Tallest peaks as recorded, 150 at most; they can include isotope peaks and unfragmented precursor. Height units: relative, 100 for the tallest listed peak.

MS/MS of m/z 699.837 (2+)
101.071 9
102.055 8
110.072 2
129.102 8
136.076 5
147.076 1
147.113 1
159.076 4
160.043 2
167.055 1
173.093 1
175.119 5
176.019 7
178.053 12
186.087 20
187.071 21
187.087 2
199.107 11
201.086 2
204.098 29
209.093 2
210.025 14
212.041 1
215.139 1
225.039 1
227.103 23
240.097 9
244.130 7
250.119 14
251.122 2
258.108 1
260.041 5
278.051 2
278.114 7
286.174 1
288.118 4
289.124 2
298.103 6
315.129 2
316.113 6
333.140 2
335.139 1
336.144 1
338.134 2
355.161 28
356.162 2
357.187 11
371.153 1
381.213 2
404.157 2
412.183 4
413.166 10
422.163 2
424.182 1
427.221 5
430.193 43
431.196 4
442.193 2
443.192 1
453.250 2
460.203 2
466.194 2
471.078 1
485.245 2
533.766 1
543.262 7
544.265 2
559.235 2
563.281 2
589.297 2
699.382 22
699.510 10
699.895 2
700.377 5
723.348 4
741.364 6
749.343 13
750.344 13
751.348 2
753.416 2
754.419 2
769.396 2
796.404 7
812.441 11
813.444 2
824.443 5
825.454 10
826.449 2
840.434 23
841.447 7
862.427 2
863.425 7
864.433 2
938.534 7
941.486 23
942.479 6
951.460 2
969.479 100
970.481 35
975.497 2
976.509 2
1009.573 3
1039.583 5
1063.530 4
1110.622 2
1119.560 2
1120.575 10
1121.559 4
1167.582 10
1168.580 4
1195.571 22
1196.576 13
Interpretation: AERWPTVEPEQG (confident)
Modifications: none; Molecular formula: C61H91N17O21; Explained intensity: 63%; Backbone bonds with an ion: 8 of 11
Matched peaks: 204.098 (y2); 333.140 (y3); 430.193 (y4); 559.235 (y5); 201.086 (b2); 357.187 (b3); 543.262 (b4); 741.364 (b6); 840.434 (b7); 969.479 (b8); 485.245 (b8++); 533.766 (b9++); 1195.571 (b10); 186.087 (y2-H2O); 187.071 (y2-NH3); 315.129 (y3-H2O); 316.113 (y3-NH3); 412.183 (y4-H2O); 413.166 (y4-NH3); 723.348 (b6-H2O); 951.460 (b8-H2O); 173.093 (a2); 812.441 (a7); 941.486 (a8); 1167.582 (a10); 199.107 (internal-PT); 209.093 (internal-EP-H2O); 227.103 (internal-EP); 240.097 (internal-EQ-H2O); 258.108 (internal-EQ); 355.161 (internal-PEQ); 427.221 (internal-PTVE); 101.071 (imm(Q)); 102.055 (imm(E)); 356.162 (internal-PEQ isotope); 431.196 (y4 isotope); 544.265 (b4 isotope); 813.444 (a7 isotope); 970.481 (b8 isotope); 1168.580 (a10 isotope); 1196.576 (b10 isotope)
Probable co-eluting peptide: NYGSLIGESTAER, charge 2, m/z 698.84; its peaks: 175.119 (y1); 278.114 (b2); 422.163 (b4); 563.281 (y5); 749.343 (y7); 862.427 (y8); 1119.560 (y11)

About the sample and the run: The sample was prepared from Pseudomonas aeruginosa PAO1. Sample details: strain: PAO1; material: cell lysate; medium: iron-starvation medium. The proteins underwent trypsin digestion. Instrument | Q Exactive.